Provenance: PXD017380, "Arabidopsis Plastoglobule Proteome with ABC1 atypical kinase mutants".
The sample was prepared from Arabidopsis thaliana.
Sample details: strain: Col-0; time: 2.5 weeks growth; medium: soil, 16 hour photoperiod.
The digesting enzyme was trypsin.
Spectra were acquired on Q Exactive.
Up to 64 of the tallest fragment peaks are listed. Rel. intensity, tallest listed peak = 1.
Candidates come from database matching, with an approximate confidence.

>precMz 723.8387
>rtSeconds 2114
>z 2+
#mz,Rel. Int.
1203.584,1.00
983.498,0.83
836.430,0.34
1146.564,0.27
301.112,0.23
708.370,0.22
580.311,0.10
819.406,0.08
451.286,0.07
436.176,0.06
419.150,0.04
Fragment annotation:
y4 580.311
y5 +Q 708.370
y6 +Q 836.430
y7 +F 983.498
y8 +Y 1146.564
y9 +G 1203.584
y6-17 819.406
Candidate sequences:
#1 DQGYFQQEIYR - confident
Chemical formula: C65H91N17O21
Theoretical neutral mass: 1445.6575 Da
Error: +3.7 ppm
Bonds covered: 6 of 10
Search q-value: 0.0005
Measured neutral mass: 1445.663 Da